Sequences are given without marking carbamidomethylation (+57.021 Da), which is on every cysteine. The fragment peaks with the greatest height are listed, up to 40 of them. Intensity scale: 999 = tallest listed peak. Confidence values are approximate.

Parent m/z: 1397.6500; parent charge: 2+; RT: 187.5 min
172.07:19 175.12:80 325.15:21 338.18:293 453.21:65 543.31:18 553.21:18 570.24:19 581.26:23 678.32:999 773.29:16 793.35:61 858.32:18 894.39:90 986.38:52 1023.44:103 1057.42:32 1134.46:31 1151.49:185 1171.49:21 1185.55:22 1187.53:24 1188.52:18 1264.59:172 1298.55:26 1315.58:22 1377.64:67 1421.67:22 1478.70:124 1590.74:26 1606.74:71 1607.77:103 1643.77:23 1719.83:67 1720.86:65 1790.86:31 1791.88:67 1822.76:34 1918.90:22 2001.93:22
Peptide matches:
- GNLGMNCQQALQ(+0.98)TLIQETDPGADYR: low
- GNLGMNCQQALQTLIQETDPGADYR with an M+1 precursor: very low
Source protein: Golgi apparatus protein 1 (GLG1, Q92896) | Residues: 474-498 | Organism: Homo sapiens
Interpreted peaks (best match):
| m/z | ion |
|---|---|
| 678.32 | y6 |
| 338.18 | y2 |
| 1151.49 | y10 |
| 1264.59 | y11 |
| 1478.70 | y13 |
| 1607.77 | y14 |
| 1023.44 | y9 |
| 894.39 | y8 |
| 175.12 | y1 |
| 1791.88 | y16 |
| 1377.64 | y12 |
| 453.21 | y3 |
| 1720.86 | y15 |
| 793.35 | y7 |
| 986.38 | b9-NH3 |
| 1057.42 | b10-NH3 |
| 1134.46 | y10-NH3 |
| 1590.74 | y14-NH3 |
| 1298.55 | b12-H2O |
| 1187.53 | b11 |
| 1643.77 | b15 |
| 581.26 | y5 |
| 2001.93 | b18 |
| 325.15 | b4-NH3 |
| 172.07 | b2 |
| 570.24 | b6-NH3 |
| 858.32 | b8-NH3 |

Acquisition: The sample was sourced from Homo sapiens. Conditions of this sample: strain: MCF7; material: cell line. Proteins were proteolysed with trypsin. Spectra were acquired by HCD fragmentation.